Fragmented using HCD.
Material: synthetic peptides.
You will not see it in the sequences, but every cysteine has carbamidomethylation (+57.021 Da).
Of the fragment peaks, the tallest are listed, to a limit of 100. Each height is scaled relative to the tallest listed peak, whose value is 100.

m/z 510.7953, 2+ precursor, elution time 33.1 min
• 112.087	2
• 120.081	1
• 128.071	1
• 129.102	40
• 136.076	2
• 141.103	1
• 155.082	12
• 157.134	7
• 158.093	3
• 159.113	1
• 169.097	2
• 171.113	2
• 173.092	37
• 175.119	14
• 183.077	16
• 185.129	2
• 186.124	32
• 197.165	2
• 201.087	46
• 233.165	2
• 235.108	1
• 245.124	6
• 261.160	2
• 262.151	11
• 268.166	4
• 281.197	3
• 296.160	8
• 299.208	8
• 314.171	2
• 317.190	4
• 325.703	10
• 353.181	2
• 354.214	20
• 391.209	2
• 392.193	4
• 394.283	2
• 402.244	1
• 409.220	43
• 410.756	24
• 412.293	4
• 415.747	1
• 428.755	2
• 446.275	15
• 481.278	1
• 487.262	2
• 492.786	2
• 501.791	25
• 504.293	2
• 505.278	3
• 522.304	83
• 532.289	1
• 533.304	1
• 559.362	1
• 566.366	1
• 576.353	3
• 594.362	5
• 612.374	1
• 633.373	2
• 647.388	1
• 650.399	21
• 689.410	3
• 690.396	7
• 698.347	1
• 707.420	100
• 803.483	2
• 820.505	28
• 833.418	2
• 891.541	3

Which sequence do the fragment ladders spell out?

The precursor appears at m/z 510.7953 with charge 2+; its neutral mass is 1019.576 Da.

y ladder, starting at 19.018 for water plus a proton, read from the C-terminus:
y1 175.119: +156.101 = R
y2 262.151: +87.032 = S
y3 409.220: +147.069 = F
y4 522.304: +113.084 = L/I
y5 650.399: +128.095 = K
y6 707.420: +57.021 = G
y7 820.505: +113.085 = L/I
y8 891.541: +71.036 = A
Spacing between the final y ion and MH+: 129.04 = E

The b ions, taken from the N-terminus, build up from a proton (1.007):
b2 201.087: +200.080 = a gap, perhaps A + E
b3 314.171: +113.084 = L/I
b(n) 612.374: +298.203 = residues left unassigned
Final b -> MH+ less water: 390.20 = residues left unassigned

The peptide in the match is EALGKLFSR, at 1019.576 Da by calculation. These steps cannot tell L from I.

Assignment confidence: 0.99
Peaks accounted for:
707.42,y6
522.30,y4
201.09,b2
409.22,y3
173.09,a2
186.12,int(GK)
820.51,y7
501.79,precursor-H2O++
410.76,y7++
650.40,y5
354.21,y6++
183.08,b2-H2O
446.28,y8++
175.12,y1
262.15,y2
325.70,y5++
299.21,int(LGK)
296.16,b3-H2O
690.40,y6-NH3
157.13,int(AL-CO)
245.12,y2-NH3
594.36,b6-H2O
412.29,int(LGKL)
392.19,y3-NH3
317.19,y5-NH3++
505.28,y4-NH3
689.41,y6-H2O
891.54,y8
158.09,y1-NH3
314.17,b3
185.13,int(AL)
803.48,y7-NH3
633.37,y5-NH3
504.29,y4-H2O
233.17,int(LF-CO)
112.09,Imm-R-NH3
391.21,y3-H2O
261.16,int(LF)
353.18,b4-H2O
171.11,int(LG)
402.24,y7-NH3++
612.37,b6
481.28,b5-H2O
235.11,int(FS)
120.08,Imm-F